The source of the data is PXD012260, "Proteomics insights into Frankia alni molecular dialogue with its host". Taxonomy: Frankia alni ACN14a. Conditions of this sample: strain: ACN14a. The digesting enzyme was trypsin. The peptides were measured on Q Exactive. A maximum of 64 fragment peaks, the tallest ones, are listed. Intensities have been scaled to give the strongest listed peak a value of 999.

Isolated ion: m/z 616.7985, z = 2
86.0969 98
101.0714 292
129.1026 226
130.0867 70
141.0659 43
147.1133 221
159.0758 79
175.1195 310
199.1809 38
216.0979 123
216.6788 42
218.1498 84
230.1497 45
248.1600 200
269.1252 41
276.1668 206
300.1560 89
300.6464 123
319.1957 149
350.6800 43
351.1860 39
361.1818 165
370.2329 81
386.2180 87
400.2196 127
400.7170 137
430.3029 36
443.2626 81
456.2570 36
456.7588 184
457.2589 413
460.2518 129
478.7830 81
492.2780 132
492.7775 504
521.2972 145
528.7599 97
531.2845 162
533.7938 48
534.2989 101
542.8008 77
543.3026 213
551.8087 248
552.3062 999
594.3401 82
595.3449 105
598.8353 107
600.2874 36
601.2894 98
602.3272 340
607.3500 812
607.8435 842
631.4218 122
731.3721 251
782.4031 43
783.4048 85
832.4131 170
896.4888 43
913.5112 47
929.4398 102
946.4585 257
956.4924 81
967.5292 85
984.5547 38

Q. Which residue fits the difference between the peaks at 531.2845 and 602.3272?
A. For a gap of 71.0427, the match is alanine (A), with residue mass 71.0371.

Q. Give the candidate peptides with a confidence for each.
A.
* ASQNTEAAVADR 99%

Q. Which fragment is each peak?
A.
101.0714 → imm Q
141.0659 → b2-H2O
159.0758 → b2
175.1195 → y1
269.1252 → b3-H2O
361.1818 → y3
460.2518 → y4
528.7599 → y10-H2O++
531.2845 → y5
602.3272 → y6
731.3721 → y7
832.4131 → y8
929.4398 → y9-NH3
946.4585 → y9

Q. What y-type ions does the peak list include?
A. y1, y3, y4, y5, y6, y7, y8 and y9.